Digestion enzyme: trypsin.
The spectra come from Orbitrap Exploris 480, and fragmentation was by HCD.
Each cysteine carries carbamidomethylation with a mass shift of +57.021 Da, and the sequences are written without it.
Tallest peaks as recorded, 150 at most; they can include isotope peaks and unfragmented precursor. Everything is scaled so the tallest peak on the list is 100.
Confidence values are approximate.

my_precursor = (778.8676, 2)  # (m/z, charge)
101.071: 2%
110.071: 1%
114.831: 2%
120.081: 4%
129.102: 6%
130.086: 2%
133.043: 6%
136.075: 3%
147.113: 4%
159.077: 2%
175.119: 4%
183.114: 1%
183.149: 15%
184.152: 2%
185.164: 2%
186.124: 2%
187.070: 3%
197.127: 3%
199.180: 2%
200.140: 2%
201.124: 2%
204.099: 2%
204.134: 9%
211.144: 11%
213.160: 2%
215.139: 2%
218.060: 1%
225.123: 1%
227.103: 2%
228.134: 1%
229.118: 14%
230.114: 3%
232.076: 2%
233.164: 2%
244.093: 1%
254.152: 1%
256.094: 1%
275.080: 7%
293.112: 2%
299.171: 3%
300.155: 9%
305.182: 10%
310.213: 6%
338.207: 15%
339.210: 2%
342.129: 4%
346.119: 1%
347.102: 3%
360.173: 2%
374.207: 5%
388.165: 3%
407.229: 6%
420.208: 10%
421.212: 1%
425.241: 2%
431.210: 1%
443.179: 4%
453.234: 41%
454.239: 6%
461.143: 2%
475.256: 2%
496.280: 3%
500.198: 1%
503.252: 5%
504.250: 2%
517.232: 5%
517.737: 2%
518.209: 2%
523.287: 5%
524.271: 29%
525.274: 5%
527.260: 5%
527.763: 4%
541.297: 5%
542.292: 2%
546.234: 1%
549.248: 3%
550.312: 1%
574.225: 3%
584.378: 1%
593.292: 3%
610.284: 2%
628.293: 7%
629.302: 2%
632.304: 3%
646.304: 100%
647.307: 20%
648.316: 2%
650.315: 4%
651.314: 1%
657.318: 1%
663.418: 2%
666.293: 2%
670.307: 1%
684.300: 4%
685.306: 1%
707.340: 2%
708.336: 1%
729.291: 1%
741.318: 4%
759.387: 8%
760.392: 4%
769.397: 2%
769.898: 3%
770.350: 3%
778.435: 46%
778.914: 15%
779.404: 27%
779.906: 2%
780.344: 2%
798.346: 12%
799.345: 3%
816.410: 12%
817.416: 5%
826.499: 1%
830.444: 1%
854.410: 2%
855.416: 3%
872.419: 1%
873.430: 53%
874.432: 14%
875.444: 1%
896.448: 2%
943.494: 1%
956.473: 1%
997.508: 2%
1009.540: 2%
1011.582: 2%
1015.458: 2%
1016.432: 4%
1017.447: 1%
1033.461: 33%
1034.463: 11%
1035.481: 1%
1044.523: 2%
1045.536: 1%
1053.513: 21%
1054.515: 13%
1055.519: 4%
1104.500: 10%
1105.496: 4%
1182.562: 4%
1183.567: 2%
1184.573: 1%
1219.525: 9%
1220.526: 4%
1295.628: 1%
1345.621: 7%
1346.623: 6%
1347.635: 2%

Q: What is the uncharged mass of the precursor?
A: Result 1555.721 Da; calc: (m/z − 1.00728) × 2.

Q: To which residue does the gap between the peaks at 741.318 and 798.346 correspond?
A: The distance between the peaks is 57.028, which fits the residue mass of glycine (G), 57.021.

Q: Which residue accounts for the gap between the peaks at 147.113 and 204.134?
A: A difference of 57.021 is observed; it matches glycine (G), residue mass 57.021.

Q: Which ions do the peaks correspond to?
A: immonium Q (101.071) | y1-H2O (129.102) | y1-NH3 (130.086) | immonium C(cam) (133.043) | y1 (147.113) | int. TG (159.077) | int. LP-CO (183.149) | int. LP-CO iso1 (184.152) | y2-H2O (186.124) | int. DA (187.070) | a2 (197.127) | int. ID-CO (201.124) | y2 (204.134) | int. LP (211.144) | int. CG (218.060) | b2 (225.123) | int. PE (227.103) | int. GGL (228.134) | int. ID (229.118) | int. AC (232.076) | int. CGG (275.080) | int. IDA (300.155) | y3 (305.182) | a3 (310.213) | b3 (338.207) | b3 iso1 (339.210) | int. PED (342.129) | int. ACGG (346.119) | int. DAC (347.102) | int. CGGL (388.165) | y4 (420.208) | y4 iso1 (421.212) | a4 (425.241) | int. PEDT (443.179) | b4 (453.234) | b4 iso1 (454.239) | a5 (496.280) | int. PEDTG (500.198) | y10^2 (517.232) | y10^2 iso1 (517.737) | b5 (524.271) | b5 iso1 (525.274) | y5 (549.248) | y6-H2O (628.293) | y6 (646.304) | y6 iso1 (647.307) | y6 iso2 (648.316) | b6-H2O (666.293) | b6 (684.300) | b6 iso1 (685.306) | b7 (741.318) | y7 (759.387) | y7 iso1 (760.392) | parent-NH3^2 (770.350) | b8 (798.346) | b8 iso1 (799.345) | y8 (816.410) | y8 iso1 (817.416) | y9-H2O (855.416) | y9 (873.430) | y9 iso1 (874.432) | y9 iso2 (875.444) | y10-H2O (1015.458) | y10-NH3 (1016.432) | y10 (1033.461) | y10 iso1 (1034.463) | y11 (1104.500) | y11 iso1 (1105.496) | y12 (1219.525) | y12 iso1 (1220.526)

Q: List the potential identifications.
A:
- [Gln->pyro-Glu]-QLIDACGGLPEDTGK [0.99]